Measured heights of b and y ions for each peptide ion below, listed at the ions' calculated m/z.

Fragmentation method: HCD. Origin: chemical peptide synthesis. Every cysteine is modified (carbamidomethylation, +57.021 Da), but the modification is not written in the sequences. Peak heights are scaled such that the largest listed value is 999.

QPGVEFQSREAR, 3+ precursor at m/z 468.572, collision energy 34
1. 175.119;448 y1
2. 226.119;114 b2
3. 246.156;323 y2
4. 309.670;60 y5(2+)
5. 375.199;51 y3
6. 447.233;491 y7(2+)
7. 511.754;943 y8(2+)
8. 561.289;104 y9(2+)
9. 589.799;999 y10(2+)
10. 618.332;52 y5
11. 638.326;105 y11(2+)

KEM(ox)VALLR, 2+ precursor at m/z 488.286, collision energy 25
1. 175.119;274 y1
2. 258.145;106 b2
3. 288.203;148 y2
4. 472.324;313 y4
5. 571.393;291 y5
6. 718.428;583 y6
7. 801.454;122 b7
8. 847.471;999 y7

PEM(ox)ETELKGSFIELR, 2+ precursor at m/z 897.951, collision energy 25
1. 175.119;172 y1
2. 227.103;76 b2
3. 288.203;415 y2
4. 374.138;138 b3
5. 417.246;121 y3
6. 503.181;190 b4
7. 530.330;71 y4
8. 604.228;94 b5
9. 677.398;70 y5
10. 711.385;30 y12(2+)
11. 733.271;251 b6
12. 764.430;91 y6
13. 784.903;604 y13(2+)
14. 821.452;999 y7
15. 846.355;258 b7
16. 849.424;239 y14(2+)
17. 949.547;445 y8
18. 974.450;252 b8
19. 1031.471;69 b9
20. 1062.631;325 y9
21. 1118.503;53 b10
22. 1191.673;160 y10
23. 1292.721;163 y11
24. 1378.656;36 b12
25. 1421.763;86 y12
26. 1507.698;204 b13
27. 1620.783;48 b14

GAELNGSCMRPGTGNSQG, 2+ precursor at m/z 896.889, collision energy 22
1. 129.066;100 b2
2. 204.098;162 y2
3. 258.108;284 b3
4. 371.193;153 b4
5. 462.194;134 y5
6. 485.235;231 b5
7. 711.796;137 y14(2+)
8. 717.316;999 y8
9. 768.338;110 y15(2+)
10. 873.417;317 y9
11. 1004.458;109 y10
12. 1076.461;898 b10
13. 1164.488;200 y11
14. 1251.521;205 y12
15. 1308.542;578 y13
16. 1331.583;157 b13
17. 1422.585;562 y14
18. 1502.647;214 b15
19. 1589.679;126 b16

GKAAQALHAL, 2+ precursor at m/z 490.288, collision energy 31
1. 132.102;104 y1
2. 186.124;884 b2
3. 203.139;157 y2
4. 257.161;287 b3
5. 328.198;128 b4
6. 340.198;908 y3
7. 389.222;667 b8(2+)
8. 424.741;243 b9(2+)
9. 453.282;172 y4
10. 456.257;70 b5
11. 461.777;82 y9(2+)
12. 524.319;182 y5
13. 527.294;74 b6
14. 640.378;392 b7
15. 652.378;166 y6
16. 723.415;509 y7
17. 777.437;187 b8
18. 794.452;999 y8

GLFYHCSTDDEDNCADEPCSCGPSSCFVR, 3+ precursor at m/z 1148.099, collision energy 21
1. 175.119;107 y1
2. 421.256;32 y3
3. 581.286;98 y4
4. 668.318;29 y5
5. 707.289;999 y12(2+)
6. 771.810;79 y13(2+)
7. 829.324;22 y14(2+)
8. 852.403;144 y7
9. 857.809;34 b14(2+)
10. 864.842;47 y15(2+)
11. 909.425;190 y8
12. 944.858;42 y16(2+)
13. 950.841;164 b16(2+)
14. 1001.879;84 y17(2+)
15. 1015.362;298 b17(2+)
16. 1069.455;73 y9
17. 1143.904;73 b19(2+)
18. 1156.487;92 y10
19. 1267.435;140 b21(2+)
20. 1295.946;42 b22(2+)
21. 1413.571;334 y12
22. 1431.505;33 b25(2+)
23. 1634.588;47 b28(2+)

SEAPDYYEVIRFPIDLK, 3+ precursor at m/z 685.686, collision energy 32
1. 147.113;335 y1
2. 217.082;999 b2
3. 260.197;414 y2
4. 288.119;212 b3
5. 375.224;114 y3
6. 550.845;45 y9(2+)
7. 585.361;69 y5
8. 615.366;58 y10(2+)
9. 696.898;130 y11(2+)
10. 732.429;102 y6
11. 778.430;187 y12(2+)
12. 835.943;187 y13(2+)
13. 884.469;463 y14(2+)
14. 888.530;97 y7
15. 919.988;206 y15(2+)
16. 1001.614;33 y8
17. 1100.683;106 y9
18. 1229.725;77 y10
19. 1392.789;51 y11

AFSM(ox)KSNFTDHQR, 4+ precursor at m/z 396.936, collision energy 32
1. 175.119;425 y1
2. 219.113;172 b2
3. 220.622;395 y3(2+)
4. 278.135;88 y4(2+)
5. 303.178;363 y2
6. 328.659;143 y5(2+)
7. 378.188;60 y9(3+)
8. 402.193;179 y6(2+)
9. 427.200;71 y10(3+)
10. 440.236;999 y3
11. 456.210;190 y11(3+)
12. 459.215;70 y7(2+)
13. 465.213;140 b8(2+)
14. 502.731;336 y8(2+)
15. 505.233;64 y12(3+)
16. 555.263;654 y4
17. 566.778;493 y9(2+)
18. 640.296;38 y10(2+)
19. 656.311;662 y5
20. 683.812;69 y11(2+)
21. 803.379;210 y6
22. 917.422;147 y7
23. 1004.454;276 y8

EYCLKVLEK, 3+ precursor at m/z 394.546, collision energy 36
1. 147.113;999 y1
2. 276.155;608 y2
3. 308.705;81 y5(2+)
4. 365.247;81 y6(2+)
5. 389.239;770 y3
6. 445.262;189 y7(2+)
7. 488.308;668 y4
8. 616.403;467 y5
9. 729.487;90 y6
10. 889.518;22 y7

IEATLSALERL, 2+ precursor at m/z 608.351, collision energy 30
1. 132.102;26 y1
2. 243.134;816 b2
3. 288.203;50 y2
4. 314.171;214 b3
5. 401.245;24 y7(2+)
6. 415.219;131 b4
7. 417.246;90 y3
8. 530.330;147 y4
9. 542.803;42 b10(2+)
10. 601.367;251 y5
11. 688.399;882 y6
12. 801.483;476 y7
13. 902.531;429 y8
14. 973.568;999 y9
15. 1084.600;63 b10
16. 1102.610;179 y10